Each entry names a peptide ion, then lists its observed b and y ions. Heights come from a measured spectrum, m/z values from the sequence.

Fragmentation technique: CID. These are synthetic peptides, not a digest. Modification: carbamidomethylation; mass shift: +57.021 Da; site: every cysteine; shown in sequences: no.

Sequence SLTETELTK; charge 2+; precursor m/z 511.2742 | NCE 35
201.123, 23 (b2); 248.160, 8 (y2);
302.171, 8 (b3); 361.245, 8 (y3);
411.216, 28 (y7(2+)); 431.214, 5 (b4);
467.758, 5 (y8(2+)); 490.287, 5 (y4);
591.335, 15 (y5); 661.304, 5 (b6);
720.377, 18 (y6); 774.388, 8 (b7);
821.425, 100 (y7); 875.436, 5 (b8)

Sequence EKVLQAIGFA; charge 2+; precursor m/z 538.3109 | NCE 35
237.123, 8 (y2); 258.145, 5 (b2);
294.145, 50 (y3); 357.213, 13 (b3);
391.742, 4 (b7(2+)); 407.229, 23 (y4);
420.253, 4 (b8(2+)); 470.297, 35 (b4);
473.790, 7 (y9(2+)); 478.266, 50 (y5);
493.787, 75 (b9(2+)); 598.356, 18 (b5);
606.325, 36 (y6); 669.393, 18 (b6);
719.409, 10 (y7); 782.477, 100 (b7);
818.477, 17 (y8); 839.499, 17 (b8);
986.567, 4 (b9)

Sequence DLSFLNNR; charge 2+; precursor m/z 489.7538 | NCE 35
229.118, 33 (b2); 289.162, 5 (y2);
316.150, 19 (b3); 332.182, 1 (y5(2+));
375.698, 26 (y6(2+)); 403.205, 34 (y3);
432.240, 3 (y7(2+)); 463.219, 8 (b4);
516.289, 40 (y4); 576.303, 20 (b5);
663.357, 39 (y5); 690.346, 2 (b6);
750.389, 100 (y6)

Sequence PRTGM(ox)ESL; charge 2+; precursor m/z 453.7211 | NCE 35
132.102, 3 (y1); 206.619, 1 (b4(2+));
219.134, 6 (y2); 254.161, 8 (b2);
280.136, 2 (b5(2+)); 344.658, 12 (b6(2+));
348.177, 2 (y3); 355.209, 10 (b3);
388.174, 70 (b7(2+)); 405.195, 100 (y7(2+));
412.230, 7 (b4); 495.212, 1 (y4);
552.233, 1 (y5); 559.266, 6 (b5);
653.281, 8 (y6); 688.308, 13 (b6);
775.340, 23 (b7)

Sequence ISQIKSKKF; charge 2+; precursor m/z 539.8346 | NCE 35
166.086, 3 (y1); 201.123, 9 (b2);
294.181, 31 (y2); 329.182, 7 (b3);
393.248, 2 (b7(2+)); 422.276, 9 (y3);
439.777, 42 (y7(2+)); 442.266, 10 (b4);
457.295, 100 (b8(2+)); 483.293, 28 (y8(2+));
509.308, 15 (y4); 570.361, 4 (b5);
637.403, 18 (y5); 657.393, 7 (b6);
750.487, 13 (y6); 785.488, 73 (b7);
878.546, 6 (y7); 913.583, 6 (b8);
965.578, 1 (y8)

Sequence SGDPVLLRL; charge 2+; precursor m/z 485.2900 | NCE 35
260.088, 4 (b3); 288.203, 59 (y2);
355.750, 71 (y6(2+)); 357.140, 5 (b4);
401.287, 72 (y3); 413.263, 5 (y7(2+));
419.743, 100 (b8(2+)); 441.774, 9 (y8(2+));
456.209, 32 (b5); 514.371, 56 (y4);
569.293, 40 (b6); 613.440, 11 (y5);
682.377, 37 (b7); 710.492, 29 (y6);
838.478, 21 (b8)

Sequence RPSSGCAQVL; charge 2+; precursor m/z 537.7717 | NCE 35
231.170, 5 (y2); 254.161, 1 (b2);
359.229, 2 (y3); 422.690, 13 (b8(2+));
472.224, 100 (b9(2+)); 645.277, 1 (b6);
716.314, 3 (b7); 844.373, 14 (b8);
943.441, 3 (b9)

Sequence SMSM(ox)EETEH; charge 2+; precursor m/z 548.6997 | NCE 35
219.080, 17 (b2); 285.119, 2 (y2);
306.112, 4 (b3); 386.167, 17 (y3);
396.147, 1 (y6(2+)); 439.663, 85 (y7(2+));
453.147, 8 (b4); 505.184, 15 (y8(2+));
515.210, 7 (y4); 582.190, 3 (b5);
644.252, 16 (y5); 711.232, 7 (b6);
791.288, 9 (y6); 878.320, 100 (y7);
941.323, 3 (b8)

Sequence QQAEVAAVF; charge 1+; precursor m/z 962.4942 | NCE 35
457.204, 1 (b4); 556.273, 5 (b5);
627.310, 6 (b6); 698.347, 26 (b7);
797.415, 100 (b8)

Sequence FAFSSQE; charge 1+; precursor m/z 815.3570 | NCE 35
276.119, 11 (y2); 363.151, 15 (y3);
366.181, 9 (b3); 450.183, 37 (y4);
453.213, 19 (b4); 540.245, 22 (b5);
597.251, 79 (y5); 668.289, 100 (y6)

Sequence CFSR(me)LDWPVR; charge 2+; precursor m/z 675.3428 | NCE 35
371.240, 3 (y3); 521.793, 1 (y8(2+));
538.753, 3 (b8(2+)); 557.319, 100 (y4);
588.287, 1 (b9(2+)); 785.430, 1 (y6);
793.366, 97 (b6); 979.445, 5 (b7);
1175.567, 6 (b9)

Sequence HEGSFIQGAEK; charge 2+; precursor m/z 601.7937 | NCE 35
267.109, 32 (b2); 276.155, 3 (y2);
324.130, 2 (b3); 347.193, 2 (y3);
404.214, 12 (y4); 411.162, 2 (b4);
428.701, 2 (b8(2+)); 532.273, 7 (y5);
533.264, 2 (y10(2+)); 558.231, 4 (b5);
645.357, 8 (y6); 671.315, 9 (b6);
792.425, 8 (y7); 799.373, 10 (b7);
856.395, 3 (b8); 879.457, 8 (y8);
927.432, 9 (b9); 936.479, 100 (y9);
1056.474, 13 (b10); 1065.521, 34 (y10)

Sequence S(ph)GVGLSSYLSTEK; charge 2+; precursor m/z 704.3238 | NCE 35
276.155, 3 (y2); 324.096, 40 (b3);
377.203, 13 (y3); 381.117, 16 (b4);
464.235, 39 (y4); 494.201, 21 (b5);
542.780, 1 (y10(2+)); 577.319, 15 (y5);
581.233, 3 (b6); 592.314, 6 (y11(2+));
620.825, 3 (y12(2+)); 740.383, 12 (y6);
827.415, 29 (y7); 831.328, 2 (b8);
914.447, 100 (y8); 944.412, 8 (b9);
1027.531, 16 (y9); 1031.444, 6 (b10);
1084.552, 86 (y10); 1261.535, 3 (b12)